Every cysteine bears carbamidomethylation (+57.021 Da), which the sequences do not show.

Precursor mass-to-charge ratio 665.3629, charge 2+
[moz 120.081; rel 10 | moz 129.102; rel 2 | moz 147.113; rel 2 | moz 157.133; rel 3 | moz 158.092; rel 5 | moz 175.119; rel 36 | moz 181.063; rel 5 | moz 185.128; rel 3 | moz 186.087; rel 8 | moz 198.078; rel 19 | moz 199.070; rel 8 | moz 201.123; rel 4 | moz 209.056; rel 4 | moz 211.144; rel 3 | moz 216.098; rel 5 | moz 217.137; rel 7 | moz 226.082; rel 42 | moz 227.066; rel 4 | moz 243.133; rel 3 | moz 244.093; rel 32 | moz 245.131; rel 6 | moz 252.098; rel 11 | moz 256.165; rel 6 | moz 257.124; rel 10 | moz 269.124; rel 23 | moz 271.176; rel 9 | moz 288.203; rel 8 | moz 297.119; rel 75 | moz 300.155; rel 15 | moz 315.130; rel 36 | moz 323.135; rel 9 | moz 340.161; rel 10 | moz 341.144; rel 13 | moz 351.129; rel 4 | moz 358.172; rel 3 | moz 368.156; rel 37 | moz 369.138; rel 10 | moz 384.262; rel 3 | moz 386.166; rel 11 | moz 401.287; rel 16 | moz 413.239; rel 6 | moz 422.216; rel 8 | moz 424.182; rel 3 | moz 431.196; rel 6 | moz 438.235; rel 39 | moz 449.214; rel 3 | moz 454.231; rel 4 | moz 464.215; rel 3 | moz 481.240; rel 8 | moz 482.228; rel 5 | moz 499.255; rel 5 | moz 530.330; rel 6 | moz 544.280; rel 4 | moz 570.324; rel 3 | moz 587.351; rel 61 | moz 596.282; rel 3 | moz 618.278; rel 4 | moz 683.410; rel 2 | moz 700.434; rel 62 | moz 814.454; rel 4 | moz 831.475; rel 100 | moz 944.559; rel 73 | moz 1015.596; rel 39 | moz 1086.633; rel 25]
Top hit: ENAALMLGEIIR
Probability correct: 99%
Modified residues: none | Molecular formula: C57H100N16O18S | Mass error: -0.7 ppm | Explained intensity: 80% | Cleavages seen: 10 of 11 | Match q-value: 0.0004 | Precursor neutral mass: 1328.711 Da | Order taken from the database: E1-N2
Peak identities: 157.133 internal AL-CO, 158.092 y1-NH3, 175.119 y1, 185.128 internal AL, 186.087 internal NA, 216.098 a2, 217.137 internal LM-CO, 226.082 b2-H2O, 227.066 b2-NH3, 243.133 internal EI, 244.093 b2, 245.131 internal LM, 256.165 internal AAL, 257.124 internal NAA, 271.176 y2-NH3, 288.203 y2, 297.119 b3-H2O, 300.155 internal LGE, 315.130 b3, 358.172 a4, 368.156 b4-H2O, 369.138 b4-NH3, 384.262 y3-NH3, 386.166 b4, 401.287 y3, 413.239 internal LGEI, 431.196 internal MLGE, 481.240 b5-H2O, 482.228 b5-NH3, 499.255 b5, 530.330 y4, 570.324 y5-NH3, 587.351 y5, 683.410 y6-NH3, 700.434 y6, 814.454 y7-NH3, 831.475 y7, 944.559 y8, 1015.596 y9, 1086.633 y10

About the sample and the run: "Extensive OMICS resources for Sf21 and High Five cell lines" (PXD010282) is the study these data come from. The study's record names Spodoptera frugiperda and Trichoplusia ni. Sample conditions: strain: Sf21; material: cells; extract: tryptic peptides, high pH reversed-phase prefractionated; method: MaxQuant Andromeda peak list, HCD FTMS. Protease: trypsin. The peak lists were processed by MaxQuant, which moves fragments of known charge to their 1+ m/z.